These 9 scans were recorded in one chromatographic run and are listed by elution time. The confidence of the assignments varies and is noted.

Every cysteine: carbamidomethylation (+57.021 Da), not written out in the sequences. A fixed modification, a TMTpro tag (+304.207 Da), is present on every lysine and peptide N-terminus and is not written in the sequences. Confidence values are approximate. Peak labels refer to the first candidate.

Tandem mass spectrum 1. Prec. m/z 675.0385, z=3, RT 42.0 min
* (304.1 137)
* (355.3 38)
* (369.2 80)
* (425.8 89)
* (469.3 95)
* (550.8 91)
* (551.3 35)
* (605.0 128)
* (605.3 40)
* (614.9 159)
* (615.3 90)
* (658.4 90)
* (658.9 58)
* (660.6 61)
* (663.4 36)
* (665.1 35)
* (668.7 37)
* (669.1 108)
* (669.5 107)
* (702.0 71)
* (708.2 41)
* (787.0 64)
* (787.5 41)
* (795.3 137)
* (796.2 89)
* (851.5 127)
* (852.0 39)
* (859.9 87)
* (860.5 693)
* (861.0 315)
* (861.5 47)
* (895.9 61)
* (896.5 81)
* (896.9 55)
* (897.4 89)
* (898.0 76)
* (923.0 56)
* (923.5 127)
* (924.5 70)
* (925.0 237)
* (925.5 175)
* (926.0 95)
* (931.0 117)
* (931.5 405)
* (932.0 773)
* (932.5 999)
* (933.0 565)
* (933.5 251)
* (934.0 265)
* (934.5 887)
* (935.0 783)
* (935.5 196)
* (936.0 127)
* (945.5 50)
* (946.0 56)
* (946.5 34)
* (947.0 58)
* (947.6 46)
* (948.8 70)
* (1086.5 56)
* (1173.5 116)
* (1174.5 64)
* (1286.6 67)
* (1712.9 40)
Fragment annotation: 304.1 = y2; 369.2 = b1++; 425.8 = b2++; 469.3 = b3++; 550.8 = b4++; 614.9 = b5++; 658.4 = b6++; 669.1 = precursor-H2O+++; 702.0 = b7++; 708.2 = y6; 787.0 = b9-H2O++; 795.3 = y7; 851.5 = b10-H2O++; 860.5 = b10++; 923.5 = y8; 924.5 = y8 iso1; 925.0 = b11++; 1086.5 = y9; 1173.5 = y10; 1174.5 = y10 iso1; 1286.6 = y11
Proposed sequence: KISYQSSSTEER
Confidence: 0.99
Could also be: none close

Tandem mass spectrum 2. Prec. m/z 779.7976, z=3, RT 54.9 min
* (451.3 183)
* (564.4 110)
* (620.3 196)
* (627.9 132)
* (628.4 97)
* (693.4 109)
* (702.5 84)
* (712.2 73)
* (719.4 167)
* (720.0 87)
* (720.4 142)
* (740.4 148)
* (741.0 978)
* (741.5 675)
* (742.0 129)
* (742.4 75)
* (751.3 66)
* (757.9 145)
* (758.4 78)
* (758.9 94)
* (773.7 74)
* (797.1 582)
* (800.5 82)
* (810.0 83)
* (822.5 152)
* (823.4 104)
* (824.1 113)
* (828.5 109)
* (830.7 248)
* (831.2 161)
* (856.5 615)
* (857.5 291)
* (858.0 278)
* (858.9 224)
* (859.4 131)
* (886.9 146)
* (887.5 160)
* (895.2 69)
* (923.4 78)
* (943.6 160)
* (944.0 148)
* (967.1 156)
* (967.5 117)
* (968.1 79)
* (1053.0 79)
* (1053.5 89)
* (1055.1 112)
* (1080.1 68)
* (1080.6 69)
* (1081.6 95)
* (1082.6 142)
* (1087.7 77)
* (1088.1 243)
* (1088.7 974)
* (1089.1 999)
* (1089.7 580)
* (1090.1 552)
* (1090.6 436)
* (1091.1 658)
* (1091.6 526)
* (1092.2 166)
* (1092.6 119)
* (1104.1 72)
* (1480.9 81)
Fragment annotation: 451.3 = y1; 564.4 = y2; 620.3 = b3; 627.9 = y5++; 693.4 = y3; 719.4 = b4; 741.0 = y7++; 757.9 = b8++; 773.7 = precursor-H2O+++; 800.5 = y8-H2O++; 822.5 = y4; 823.4 = y4 iso1; 828.5 = a5; 856.5 = b5; 857.5 = b5 iso1; 859.4 = y9++; 886.9 = b10++; 923.4 = y10++; 943.6 = b11++; 967.1 = y11++; 1082.6 = b7; 1480.9 = y7
Proposed sequence: VSEVHPEKEELK at M+1
Confidence: 0.99
Could also be: none close

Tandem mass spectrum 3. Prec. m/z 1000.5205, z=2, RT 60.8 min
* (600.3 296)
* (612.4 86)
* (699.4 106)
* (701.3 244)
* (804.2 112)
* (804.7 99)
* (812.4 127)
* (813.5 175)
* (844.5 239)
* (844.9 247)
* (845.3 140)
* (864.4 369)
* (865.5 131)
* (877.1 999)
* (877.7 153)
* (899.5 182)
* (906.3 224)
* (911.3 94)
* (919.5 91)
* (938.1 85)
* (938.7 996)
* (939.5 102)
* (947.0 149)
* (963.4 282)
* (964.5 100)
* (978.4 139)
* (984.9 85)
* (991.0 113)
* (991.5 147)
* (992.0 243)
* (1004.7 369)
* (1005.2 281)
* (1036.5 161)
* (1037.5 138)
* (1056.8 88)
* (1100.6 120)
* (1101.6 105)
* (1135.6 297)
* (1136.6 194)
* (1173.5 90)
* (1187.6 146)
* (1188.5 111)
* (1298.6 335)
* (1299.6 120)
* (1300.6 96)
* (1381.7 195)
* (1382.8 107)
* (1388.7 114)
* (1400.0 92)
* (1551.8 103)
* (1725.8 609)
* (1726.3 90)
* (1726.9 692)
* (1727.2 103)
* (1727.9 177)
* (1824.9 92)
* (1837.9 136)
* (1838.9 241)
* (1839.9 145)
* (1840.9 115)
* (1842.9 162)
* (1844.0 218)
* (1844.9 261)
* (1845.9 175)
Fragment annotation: 600.3 = y5; 612.4 = b3; 699.4 = b4; 701.3 = y6; 812.4 = b5; 864.4 = y7; 865.5 = y7 iso1; 899.5 = b6; 963.4 = y8; 964.5 = y8 iso1; 991.0 = precursor-H2O++; 1036.5 = b7; 1100.6 = y9; 1101.6 = y9 iso1; 1135.6 = b8; 1136.6 = b8 iso1; 1187.6 = y10; 1188.5 = y10 iso1; 1298.6 = b9; 1299.6 = b9 iso1; 1300.6 = y11; 1381.7 = b10-H2O; 1382.8 = b10-H2O iso1; 1725.8 = b13; 1824.9 = b14
Proposed sequence: GSYSLSHVYTPNDVR at M+1
Confidence: 0.99
Could also be: none close

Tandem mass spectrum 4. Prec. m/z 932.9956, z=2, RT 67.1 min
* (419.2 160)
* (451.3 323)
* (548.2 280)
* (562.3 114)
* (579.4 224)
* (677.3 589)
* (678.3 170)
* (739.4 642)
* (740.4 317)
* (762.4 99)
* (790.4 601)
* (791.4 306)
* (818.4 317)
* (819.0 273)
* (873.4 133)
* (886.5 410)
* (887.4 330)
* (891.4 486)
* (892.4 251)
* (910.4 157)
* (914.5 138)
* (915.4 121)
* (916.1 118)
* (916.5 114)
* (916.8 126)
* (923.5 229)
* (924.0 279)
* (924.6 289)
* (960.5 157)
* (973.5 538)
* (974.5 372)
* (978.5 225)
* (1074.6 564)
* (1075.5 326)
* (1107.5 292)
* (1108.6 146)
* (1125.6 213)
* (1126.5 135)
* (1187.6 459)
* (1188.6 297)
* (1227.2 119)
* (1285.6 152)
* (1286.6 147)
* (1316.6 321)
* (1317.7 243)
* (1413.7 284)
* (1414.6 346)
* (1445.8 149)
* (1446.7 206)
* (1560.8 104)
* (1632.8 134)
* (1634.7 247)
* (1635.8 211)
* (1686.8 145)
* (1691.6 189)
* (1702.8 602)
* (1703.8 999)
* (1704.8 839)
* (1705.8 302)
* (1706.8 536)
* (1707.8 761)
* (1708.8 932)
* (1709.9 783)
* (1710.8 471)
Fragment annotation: 419.2 = b1; 451.3 = y1; 548.2 = b2; 562.3 = y2-NH3; 579.4 = y2; 677.3 = b3; 678.3 = b3 iso1; 739.4 = y3; 740.4 = y3 iso1; 762.4 = a4; 790.4 = b4; 791.4 = b4 iso1; 873.4 = b5-H2O; 886.5 = y4; 891.4 = b5; 892.4 = b5 iso1; 923.5 = precursor-H2O++; 960.5 = b6-H2O; 973.5 = y5; 974.5 = y5 iso1; 978.5 = b6; 1074.6 = y6; 1075.5 = y6 iso1; 1107.5 = b7-H2O; 1125.6 = b7; 1126.5 = b7 iso1; 1187.6 = y7; 1188.6 = y7 iso1; 1285.6 = b8; 1286.6 = b8 iso1; 1316.6 = y8; 1317.7 = y8 iso1; 1413.7 = b9; 1445.8 = y9
Proposed sequence: NEELTSFCQK at M+1
Confidence: 0.99
Could also be: none close

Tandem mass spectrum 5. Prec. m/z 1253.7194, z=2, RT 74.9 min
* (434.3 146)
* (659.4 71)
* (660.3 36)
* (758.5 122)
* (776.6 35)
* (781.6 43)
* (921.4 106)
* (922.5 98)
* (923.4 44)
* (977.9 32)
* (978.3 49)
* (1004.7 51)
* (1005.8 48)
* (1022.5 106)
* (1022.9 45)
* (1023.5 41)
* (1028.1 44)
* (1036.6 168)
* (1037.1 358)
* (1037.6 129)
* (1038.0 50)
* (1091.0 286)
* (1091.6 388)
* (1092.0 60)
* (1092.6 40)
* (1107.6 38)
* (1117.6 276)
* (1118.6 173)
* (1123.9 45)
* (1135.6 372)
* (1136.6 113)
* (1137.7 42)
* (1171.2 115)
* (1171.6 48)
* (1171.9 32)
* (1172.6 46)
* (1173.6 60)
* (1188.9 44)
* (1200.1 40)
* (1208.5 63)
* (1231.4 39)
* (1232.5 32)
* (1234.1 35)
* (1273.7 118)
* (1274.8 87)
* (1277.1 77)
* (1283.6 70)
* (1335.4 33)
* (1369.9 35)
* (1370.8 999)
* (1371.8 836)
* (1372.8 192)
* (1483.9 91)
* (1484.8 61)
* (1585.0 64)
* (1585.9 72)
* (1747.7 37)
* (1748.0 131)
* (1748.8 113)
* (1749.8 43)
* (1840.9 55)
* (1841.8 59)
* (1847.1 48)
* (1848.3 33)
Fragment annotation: 434.3 = b1; 659.4 = b3; 660.3 = b3 iso1; 758.5 = b4; 776.6 = y4-H2O; 921.4 = b5; 1022.5 = b6; 1036.6 = y15++; 1107.6 = a7; 1117.6 = b7-H2O; 1135.6 = b7; 1136.6 = b7 iso1; 1273.7 = y8; 1274.8 = y8 iso1; 1370.8 = y9; 1371.8 = y9 iso1; 1483.9 = y10; 1484.8 = y10 iso1; 1585.0 = y11; 1585.9 = y11 iso1; 1748.0 = y12; 1748.8 = y12 iso1; 1840.9 = b13; 1841.8 = b13 iso1; 1847.1 = y13; 1848.3 = y13 iso1
Proposed sequence: EPQVYTLPPPREELTK at M+1
Confidence: 0.99
Could also be: none close

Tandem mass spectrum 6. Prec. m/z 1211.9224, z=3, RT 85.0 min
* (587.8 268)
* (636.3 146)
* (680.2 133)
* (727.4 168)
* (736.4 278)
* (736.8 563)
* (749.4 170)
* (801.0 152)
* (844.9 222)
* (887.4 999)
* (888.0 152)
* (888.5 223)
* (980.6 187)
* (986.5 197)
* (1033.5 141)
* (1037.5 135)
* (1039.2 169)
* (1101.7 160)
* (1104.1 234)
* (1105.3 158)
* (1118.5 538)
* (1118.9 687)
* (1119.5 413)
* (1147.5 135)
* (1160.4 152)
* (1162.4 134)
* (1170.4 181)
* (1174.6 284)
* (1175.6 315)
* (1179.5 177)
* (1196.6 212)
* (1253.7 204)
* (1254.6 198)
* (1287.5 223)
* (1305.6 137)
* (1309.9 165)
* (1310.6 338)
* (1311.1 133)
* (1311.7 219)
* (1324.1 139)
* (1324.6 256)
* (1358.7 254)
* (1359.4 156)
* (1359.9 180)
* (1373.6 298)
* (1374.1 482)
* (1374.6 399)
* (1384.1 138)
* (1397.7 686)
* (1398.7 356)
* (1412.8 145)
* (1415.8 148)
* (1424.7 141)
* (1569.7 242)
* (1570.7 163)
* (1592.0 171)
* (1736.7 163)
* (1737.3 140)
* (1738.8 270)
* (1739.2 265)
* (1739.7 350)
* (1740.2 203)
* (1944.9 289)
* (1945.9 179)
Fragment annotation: 587.8 = b8++; 636.3 = b3; 727.4 = y3; 736.8 = b12++; 749.4 = b4; 844.9 = b14++; 887.4 = y4; 980.6 = b6; 986.5 = y5; 1037.5 = b7; 1118.9 = b19++; 1162.4 = b20++; 1174.6 = b8; 1196.6 = y7; 1253.7 = y8; 1254.6 = y8 iso1; 1287.5 = b9; 1310.6 = y9; 1324.1 = b24++; 1358.7 = b10; 1374.1 = b25++; 1397.7 = y10; 1398.7 = y10 iso1; 1415.8 = b11; 1569.7 = y12; 1570.7 = y12 iso1; 1592.0 = b28++; 1944.9 = y15; 1945.9 = y15 iso1
Proposed sequence: TTELCAGHLAGGTDSCQGDSGGPLVCFEK at M+1
Confidence: 0.95
Could also be: none close

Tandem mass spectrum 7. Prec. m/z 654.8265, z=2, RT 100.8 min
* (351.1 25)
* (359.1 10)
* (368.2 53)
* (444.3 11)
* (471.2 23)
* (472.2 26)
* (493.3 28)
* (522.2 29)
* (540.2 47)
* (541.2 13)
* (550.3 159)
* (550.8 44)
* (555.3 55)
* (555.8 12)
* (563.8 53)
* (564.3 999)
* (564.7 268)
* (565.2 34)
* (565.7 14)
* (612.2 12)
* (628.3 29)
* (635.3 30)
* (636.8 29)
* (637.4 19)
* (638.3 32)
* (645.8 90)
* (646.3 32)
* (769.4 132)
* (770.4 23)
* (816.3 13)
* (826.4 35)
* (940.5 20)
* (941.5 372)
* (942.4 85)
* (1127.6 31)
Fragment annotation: 351.1 = y2-NH3; 368.2 = y2; 493.3 = b2; 522.2 = y4-H2O; 540.2 = y4; 541.2 = y4 iso1; 628.3 = a3; 635.3 = y5-H2O; 638.3 = b3-H2O; 645.8 = precursor-H2O++; 769.4 = b4; 770.4 = b4 iso1; 826.4 = b5; 941.5 = b6; 942.4 = b6 iso1; 1127.6 = b7
Proposed sequence: STYLGDWY
Confidence: 0.99
Could also be: none close

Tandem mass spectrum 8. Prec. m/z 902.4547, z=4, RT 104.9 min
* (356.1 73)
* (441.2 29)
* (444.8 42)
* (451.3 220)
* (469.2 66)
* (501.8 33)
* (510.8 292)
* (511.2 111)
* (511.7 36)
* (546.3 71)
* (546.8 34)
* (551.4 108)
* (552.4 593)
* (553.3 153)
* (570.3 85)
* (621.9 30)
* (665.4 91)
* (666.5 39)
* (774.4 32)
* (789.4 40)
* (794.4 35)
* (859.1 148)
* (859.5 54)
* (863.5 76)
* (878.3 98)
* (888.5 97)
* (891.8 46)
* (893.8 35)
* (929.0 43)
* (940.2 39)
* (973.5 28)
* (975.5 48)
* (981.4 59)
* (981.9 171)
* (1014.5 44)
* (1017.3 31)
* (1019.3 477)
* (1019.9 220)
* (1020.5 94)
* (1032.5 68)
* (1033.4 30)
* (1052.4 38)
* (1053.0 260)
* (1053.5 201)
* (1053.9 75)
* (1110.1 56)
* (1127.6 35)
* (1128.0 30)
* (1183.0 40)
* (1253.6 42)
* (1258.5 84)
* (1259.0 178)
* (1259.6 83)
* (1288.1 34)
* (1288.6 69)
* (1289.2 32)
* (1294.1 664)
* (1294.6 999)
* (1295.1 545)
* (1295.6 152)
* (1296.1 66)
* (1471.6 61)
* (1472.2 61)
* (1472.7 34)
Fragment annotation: 451.3 = y1; 510.8 = y6++; 546.3 = y7++; 552.4 = y2; 553.3 = y2 iso1; 665.4 = y3; 666.5 = y3 iso1; 774.4 = y11++; 789.4 = b5; 794.4 = y4; 859.1 = y19+++; 878.3 = y20+++; 888.5 = b6; 975.5 = b7; 1014.5 = b8-H2O; 1032.5 = b8; 1033.4 = b8 iso1; 1127.6 = b18++; 1183.0 = y17++; 1259.0 = b20++; 1288.1 = y19++; 1294.6 = b21++; 1471.6 = b24++
Proposed sequence: N[+0.9840]GVNVVSGPIFDYNYDGHFDAPEEITK
Confidence: 0.80
Could also be: NGVN[+0.9840]VVSGPIFDYNYDGHFDAPEEITK, probability 0.10
The fragments leave the site open.

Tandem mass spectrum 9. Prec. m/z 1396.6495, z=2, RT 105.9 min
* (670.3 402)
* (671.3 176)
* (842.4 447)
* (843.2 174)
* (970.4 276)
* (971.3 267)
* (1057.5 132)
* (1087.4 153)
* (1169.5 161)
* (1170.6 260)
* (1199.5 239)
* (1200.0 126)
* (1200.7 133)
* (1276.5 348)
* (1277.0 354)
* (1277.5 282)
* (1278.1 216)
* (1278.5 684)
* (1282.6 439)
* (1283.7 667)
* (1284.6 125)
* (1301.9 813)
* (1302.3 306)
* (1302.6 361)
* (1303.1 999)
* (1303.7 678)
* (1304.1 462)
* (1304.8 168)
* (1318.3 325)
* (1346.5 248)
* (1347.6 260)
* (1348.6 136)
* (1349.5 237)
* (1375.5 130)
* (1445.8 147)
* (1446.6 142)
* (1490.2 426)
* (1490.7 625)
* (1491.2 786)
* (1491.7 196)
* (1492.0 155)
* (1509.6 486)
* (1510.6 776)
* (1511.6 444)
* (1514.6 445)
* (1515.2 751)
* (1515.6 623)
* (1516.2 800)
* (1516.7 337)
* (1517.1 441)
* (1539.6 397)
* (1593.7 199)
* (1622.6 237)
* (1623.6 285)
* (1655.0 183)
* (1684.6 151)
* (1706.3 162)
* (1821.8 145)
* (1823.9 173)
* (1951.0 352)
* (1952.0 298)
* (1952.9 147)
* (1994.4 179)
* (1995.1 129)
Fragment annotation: 670.3 = b3; 671.3 = b3 iso1; 842.4 = b5; 843.2 = b5 iso1; 970.4 = y8; 1169.5 = b8; 1199.5 = y11; 1282.6 = b9; 1346.5 = y12; 1347.6 = y12 iso1; 1445.8 = b10; 1446.6 = b10 iso1; 1509.6 = y13; 1622.6 = y14; 1623.6 = y14 iso1; 1821.8 = b14; 1951.0 = b15; 1952.0 = b15 iso1
Proposed sequence: YSDGDLTLIYFGGDECSSGFQR at M+1
Confidence: 0.75
Could also be: none close

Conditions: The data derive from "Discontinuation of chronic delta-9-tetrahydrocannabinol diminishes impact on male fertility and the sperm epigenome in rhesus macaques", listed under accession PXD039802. Sample: Macaca mulatta. Adult male rhesus macaques consumed daily THC edibles with stepwise dose increases, then stopped THC; each animal served as its own control. Seminal fluid was sampled before THC, at moderate and heavy THC doses, and after discontinuation, and compared by TMT quantitative proteomics. Sample details: run type: fraction series; material: seminal fluid; mixed conditions: pre-THC, moderate THC, heavy THC and post-discontinuation samples plus pooled reference. The enzyme used for digestion was trypsin. The instrument was Orbitrap Fusion. Fragment masses are of low resolution, good to about 0.5 m/z.